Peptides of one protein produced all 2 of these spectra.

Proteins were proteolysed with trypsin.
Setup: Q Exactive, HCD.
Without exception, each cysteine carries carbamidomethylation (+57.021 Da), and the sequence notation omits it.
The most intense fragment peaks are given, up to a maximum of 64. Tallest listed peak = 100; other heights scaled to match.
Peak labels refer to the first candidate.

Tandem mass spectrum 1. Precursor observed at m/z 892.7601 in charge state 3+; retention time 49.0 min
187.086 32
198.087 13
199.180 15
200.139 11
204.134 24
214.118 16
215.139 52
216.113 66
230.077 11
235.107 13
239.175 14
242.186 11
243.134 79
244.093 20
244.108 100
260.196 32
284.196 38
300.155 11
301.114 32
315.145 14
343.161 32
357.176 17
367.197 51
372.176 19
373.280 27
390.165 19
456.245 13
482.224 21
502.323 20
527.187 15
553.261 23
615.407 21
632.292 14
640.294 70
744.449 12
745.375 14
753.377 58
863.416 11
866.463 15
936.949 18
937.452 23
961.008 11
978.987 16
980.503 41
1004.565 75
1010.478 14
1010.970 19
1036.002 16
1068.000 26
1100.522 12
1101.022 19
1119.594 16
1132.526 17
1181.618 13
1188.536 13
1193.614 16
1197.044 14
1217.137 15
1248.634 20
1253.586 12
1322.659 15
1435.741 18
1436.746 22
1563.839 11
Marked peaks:
y2 +LK	260.196
y3 +L	373.280
y4 +E	502.323
y5 +L	615.407
y6 +E	744.449
y8 +PY	1004.565
y9 +D	1119.594
y10 +E	1248.634
y14^2	863.416
y15^2 +F	936.949
y16^2 +F	1010.478
y17^2 +N[+0.9840]	1068.000
y18^2 +E	1132.526
y19^2 +E	1197.044
y20^2 +L	1253.586
b3 +GIL	284.196
y2-18	242.186
y17-64^2	1036.002
y18-64^2	1100.522
y19-17^2	1188.536
internal LEE	372.176
internal PYE	390.165
internal PYELE	632.292
internal PYELEL	745.375
y15^2 isotope	937.452
y18-64^2 isotope	1101.022
Top hit: GILEEN[+0.9840]FFDM[+15.9949]SKEDPYELELLK
Estimated probability: 0.95
Other candidates: -

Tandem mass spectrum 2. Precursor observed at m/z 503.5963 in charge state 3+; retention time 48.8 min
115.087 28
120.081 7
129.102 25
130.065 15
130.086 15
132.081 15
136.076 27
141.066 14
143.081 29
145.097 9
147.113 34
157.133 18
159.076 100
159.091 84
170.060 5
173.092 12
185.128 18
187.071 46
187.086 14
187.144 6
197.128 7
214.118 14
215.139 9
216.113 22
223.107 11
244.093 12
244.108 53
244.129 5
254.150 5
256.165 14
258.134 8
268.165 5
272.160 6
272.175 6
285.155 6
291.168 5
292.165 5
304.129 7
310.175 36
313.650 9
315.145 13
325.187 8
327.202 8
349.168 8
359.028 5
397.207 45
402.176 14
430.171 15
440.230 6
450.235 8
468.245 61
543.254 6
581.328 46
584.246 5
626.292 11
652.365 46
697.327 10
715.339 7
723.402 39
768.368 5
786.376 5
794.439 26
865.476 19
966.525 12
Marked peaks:
y1 +K	147.113
y2 +Y	310.175
y3 +S	397.207
y4 +A	468.245
y5 +L	581.328
y5^2	291.168
y6 +A	652.365
y7 +A	723.402
y8 +A	794.439
y9 +A	865.476
y10 +T	966.525
b2 +N[+0.9840]A	187.071
b3 +G	244.093
b4 +W	430.171
b5 +L	543.254
b7 +TA	715.339
b8 +A	786.376
y1-18	129.102
y1-17	130.086
y2-18	292.165
y4-18	450.235
b6-18	626.292
b7-18	697.327
b8-18	768.368
a2	159.076
a4	402.176
internal AA-28	115.087
internal AA	143.081
internal TA-28	145.097
internal AL-28	157.133
internal TA	173.092
internal AL	185.128
internal LT-28	187.144
internal LT-18	197.128
internal AAA	214.118
internal LT	215.139
internal GW-28	216.113
internal GW	244.108
internal TAA	244.129
internal LAS-18	254.150
internal AAL	256.165
internal LAS	272.160
internal AAAA	285.155
internal AGW	315.145
internal AAAL	327.202
Imm-Y	136.076
Imm-W	159.091
Top hit: N[+0.9840]AGWLTAAAALASYK
Estimated probability: 0.99
Other candidates: -

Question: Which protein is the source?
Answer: Pyrophosphate--fructose 6-phosphate 1-phosphotransferase (pfp, A3DCA6, Acetivibrio thermocellus).

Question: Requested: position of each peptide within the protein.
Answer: GILEENFFDMSKEDPYELELLK (49-70), NAGWLTAAAALASYK (192-206).

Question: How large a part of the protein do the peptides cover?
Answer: 9% (37 of 415 residues).